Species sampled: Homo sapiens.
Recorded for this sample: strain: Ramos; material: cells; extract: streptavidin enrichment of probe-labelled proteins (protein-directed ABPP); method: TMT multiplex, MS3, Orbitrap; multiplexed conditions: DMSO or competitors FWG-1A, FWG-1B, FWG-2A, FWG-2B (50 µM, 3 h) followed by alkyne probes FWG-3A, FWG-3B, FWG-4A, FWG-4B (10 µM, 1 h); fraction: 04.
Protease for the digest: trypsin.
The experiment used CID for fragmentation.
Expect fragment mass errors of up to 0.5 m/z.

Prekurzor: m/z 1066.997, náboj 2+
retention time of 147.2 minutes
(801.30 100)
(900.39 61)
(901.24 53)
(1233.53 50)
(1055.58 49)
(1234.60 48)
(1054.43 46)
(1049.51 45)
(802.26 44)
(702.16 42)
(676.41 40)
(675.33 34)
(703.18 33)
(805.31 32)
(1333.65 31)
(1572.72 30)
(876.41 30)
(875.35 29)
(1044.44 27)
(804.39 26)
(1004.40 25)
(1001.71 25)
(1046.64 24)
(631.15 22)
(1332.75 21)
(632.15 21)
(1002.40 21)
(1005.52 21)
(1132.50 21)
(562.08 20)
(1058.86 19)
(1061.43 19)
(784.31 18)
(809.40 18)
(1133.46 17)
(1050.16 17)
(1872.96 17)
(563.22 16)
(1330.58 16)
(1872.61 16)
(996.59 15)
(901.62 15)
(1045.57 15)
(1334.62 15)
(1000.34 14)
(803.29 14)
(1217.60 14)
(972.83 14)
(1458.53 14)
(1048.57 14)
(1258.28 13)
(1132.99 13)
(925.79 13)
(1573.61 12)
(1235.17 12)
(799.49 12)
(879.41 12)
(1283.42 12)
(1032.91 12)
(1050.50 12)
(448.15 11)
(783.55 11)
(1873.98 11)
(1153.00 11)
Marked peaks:
m/z 448.15: y3+ +WSR
m/z 562.08: y4+ +N
m/z 675.33: y5+ +L
m/z 804.39: y6+ +E
m/z 875.35: y7+ +A
m/z 1004.40: y8+ +E
m/z 1061.43: y9+ +G
m/z 1132.50: y10+ +A
m/z 1233.53: y11+ +T
m/z 1332.75: y12+ +V
m/z 631.15: b6+
m/z 702.16: b7+ +A
m/z 801.30: b8+ +V
m/z 900.39: b9+ +V
m/z 1458.53: b15+
m/z 784.31: b8-NH3+
m/z 1054.43: b11-H2O+
m/z 1044.44: y9-NH3+ or a11+
m/z 802.26: b8+ 13C
m/z 1234.60: y11+ 13C
Sequences that fit:
- [Acetyl]-MEEAGAAVVTAGEAELNWSR	99%
Modified residues: acetylation on the N-terminus
Elemental formula: C90H141N25O33S
Calculated mass: 2131.9844 Da
Intensity explained: 44%
Cleavages seen: 12 of 19
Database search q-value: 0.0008
From protein: Leucine-rich repeat-containing protein 58 (LRRC58, Q96CX6)
Observed mass: 2131.979 Da
Order not shown by the fragments: M1-A6, W18-R20